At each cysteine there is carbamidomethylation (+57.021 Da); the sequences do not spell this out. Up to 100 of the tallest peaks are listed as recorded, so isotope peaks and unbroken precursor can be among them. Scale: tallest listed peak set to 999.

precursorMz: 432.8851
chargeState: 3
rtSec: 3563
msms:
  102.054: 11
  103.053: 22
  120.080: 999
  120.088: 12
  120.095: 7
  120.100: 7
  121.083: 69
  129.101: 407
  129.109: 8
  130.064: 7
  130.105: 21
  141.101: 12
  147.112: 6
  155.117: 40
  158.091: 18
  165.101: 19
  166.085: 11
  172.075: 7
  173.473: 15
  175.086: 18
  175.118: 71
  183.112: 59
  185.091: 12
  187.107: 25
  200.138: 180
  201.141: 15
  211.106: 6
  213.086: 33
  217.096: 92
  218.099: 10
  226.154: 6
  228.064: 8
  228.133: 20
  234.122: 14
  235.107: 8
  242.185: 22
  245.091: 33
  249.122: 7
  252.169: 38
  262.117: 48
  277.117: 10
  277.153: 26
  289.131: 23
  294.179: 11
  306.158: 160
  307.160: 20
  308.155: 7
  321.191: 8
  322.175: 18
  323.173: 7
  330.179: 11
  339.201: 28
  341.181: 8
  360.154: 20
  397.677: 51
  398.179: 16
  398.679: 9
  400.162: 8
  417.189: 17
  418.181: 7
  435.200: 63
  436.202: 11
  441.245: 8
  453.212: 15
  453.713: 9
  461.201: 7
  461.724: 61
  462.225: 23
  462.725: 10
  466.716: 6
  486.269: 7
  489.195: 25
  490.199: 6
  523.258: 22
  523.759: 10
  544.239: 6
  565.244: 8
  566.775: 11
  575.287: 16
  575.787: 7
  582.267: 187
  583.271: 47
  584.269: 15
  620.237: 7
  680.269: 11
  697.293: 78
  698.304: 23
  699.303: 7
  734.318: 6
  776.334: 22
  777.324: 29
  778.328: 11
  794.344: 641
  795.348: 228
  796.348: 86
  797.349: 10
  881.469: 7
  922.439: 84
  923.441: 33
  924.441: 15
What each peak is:
* 175.118 = y1
* 306.158 = y2
* 435.200 = y3
* 582.267 = y4
* 697.293 = y5
* 794.344 = y6
* 397.677 = y6 2+
* 922.439 = y7
* 461.724 = y7 2+
* 575.287 = y9 2+
* 262.117 = b2
* 158.091 = y1-NH3
* 289.131 = y2-NH3
* 417.189 = y3-H2O
* 565.244 = y4-NH3
* 680.269 = y5-NH3
* 776.334 = y6-H2O
* 777.324 = y6-NH3
* 453.212 = y7-NH3 2+
* 566.775 = y9-NH3 2+
* 245.091 = b2-NH3
* 486.269 = b4-NH3
* 234.122 = a2
* 185.091 = internal PD-CO
* 200.138 = internal NI-CO
* 213.086 = internal PD
* 226.154 = internal KP
* 228.133 = internal NI
* 242.185 = internal IK
* 249.122 = internal FE-CO
* 277.117 = internal FE
* 341.181 = internal KPD
* 360.154 = internal PDF
* 489.195 = internal PDFE
* 620.237 = internal PDFEM
* 102.054 = Imm-E
* 120.080 = Imm-F
* 201.141 = internal NI-CO iso1
* 307.160 = y2 iso1
* 398.179 = y6 2+ iso1
* 398.679 = y6 2+ iso2
* 436.202 = y3 iso1
* 453.713 = y7-NH3 2+ iso1
* 462.225 = y7 2+ iso1
* 462.725 = y7 2+ iso2
* 490.199 = internal PDFE iso1
* 575.787 = y9 2+ iso1
* 583.271 = y4 iso1
* 584.269 = y4 iso2
* 778.328 = y6-NH3 iso1
* 795.348 = y6 iso1
* 796.348 = y6 iso2
* 797.349 = y6 iso3
* 923.441 = y7 iso1
* 924.441 = y7 iso2
Possible peptides:
1. FNIKPDFEMR 0.99
Formula: C59H89N15O16S
Precursor mass error: +0.2 ppm
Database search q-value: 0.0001
Species: Labeo rohita
Precursor neutral mass: 1295.633 Da
Order taken from the database: none

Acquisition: Origin (species): Labeo rohita. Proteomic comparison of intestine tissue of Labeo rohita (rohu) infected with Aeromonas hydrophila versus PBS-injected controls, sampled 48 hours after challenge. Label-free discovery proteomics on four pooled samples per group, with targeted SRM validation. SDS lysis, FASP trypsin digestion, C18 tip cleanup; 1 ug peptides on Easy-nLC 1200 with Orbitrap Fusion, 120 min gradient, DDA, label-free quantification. Sample conditions: material: intestine tissue; treatment: vehicle (PBS injection); time: 48 hours post infection. Digestion protease: trypsin. Acquisition details: instrument Orbitrap Fusion, fragmentation HCD.